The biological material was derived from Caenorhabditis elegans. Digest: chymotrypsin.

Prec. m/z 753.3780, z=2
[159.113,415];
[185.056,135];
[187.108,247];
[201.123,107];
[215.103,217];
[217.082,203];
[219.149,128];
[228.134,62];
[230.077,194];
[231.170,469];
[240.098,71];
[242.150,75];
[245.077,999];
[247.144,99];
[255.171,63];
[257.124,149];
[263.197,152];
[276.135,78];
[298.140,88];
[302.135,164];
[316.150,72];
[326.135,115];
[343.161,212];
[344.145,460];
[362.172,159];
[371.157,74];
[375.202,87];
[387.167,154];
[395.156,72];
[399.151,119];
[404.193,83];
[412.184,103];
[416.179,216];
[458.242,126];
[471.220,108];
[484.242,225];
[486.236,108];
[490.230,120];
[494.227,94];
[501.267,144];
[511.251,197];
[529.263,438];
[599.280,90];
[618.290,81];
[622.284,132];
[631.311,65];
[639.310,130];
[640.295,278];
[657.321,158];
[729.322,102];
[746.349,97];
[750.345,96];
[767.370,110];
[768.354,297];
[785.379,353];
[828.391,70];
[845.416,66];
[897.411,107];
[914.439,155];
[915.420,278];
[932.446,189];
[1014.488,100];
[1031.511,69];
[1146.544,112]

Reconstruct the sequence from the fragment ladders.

A precursor at m/z 753.3780 with charge 2+ means a neutral mass of 1504.741 Da.

Reading from the N-terminal end, the b series starts at a proton (1.007):
b2 187.108: +186.101 = a gap that may be S + V (this step gives no order)
b3 302.135: +115.027 = D
b4 416.179: +114.044 = N
b5 529.263: +113.084 = L/I
b6 657.321: +128.058 = Q
b7 785.379: +128.058 = Q
b8 932.446: +147.067 = F
b9 1031.511: +99.065 = V
b10 1146.544: +115.033 = D
Between the last b ion and the whole peptide (MH+ - H2O): 341.19 = a stretch that the mass alone does not identify

From these steps alone: <gap 186.101>DNLQQFVD<gap 341.19>. Leu and Ile weigh the same, so both are written L.

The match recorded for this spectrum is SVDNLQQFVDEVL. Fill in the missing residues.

SV weighs 186.100, for the gap of 186.101.
EVL weighs 341.195, for the gap of 341.19.
Calculated mass 1504.741 Da; observed 1504.741 Da.

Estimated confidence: high, 99%
Annotated peaks:
* 159.11 = a2
* 187.11 = b2
* 215.10 = int(VD)
* 217.08 = int(DE-CO)
* 219.15 = int(FV-CO)
* 228.13 = int(NL)
* 230.08 = int(DN)
* 231.17 = y2
* 242.15 = int(LQ)
* 245.08 = int(DE)
* 247.14 = int(FV)
* 257.12 = int(QQ)
* 276.14 = int(QF)
* 302.14 = b3
* 326.14 = int(VDE-H2O)
* 343.16 = int(DNL)
* 344.15 = int(VDE)
* 362.17 = int(FVD)
* 375.20 = int(QFV)
* 399.15 = b4-NH3
* 404.19 = int(QQF)
* 416.18 = b4
* 471.22 = int(DNLQ)
* 490.23 = int(QFVD)
* 501.27 = a5
* 511.25 = b5-H2O
* 529.26 = b5
* 639.31 = b6-H2O
* 640.30 = b6-NH3
* 657.32 = b6
* 767.37 = b7-H2O
* 768.35 = b7-NH3
* 785.38 = b7
* 914.44 = b8-H2O
* 915.42 = b8-NH3
* 932.45 = b8
* 1014.49 = b9-NH3
* 1031.51 = b9
* 1146.54 = b10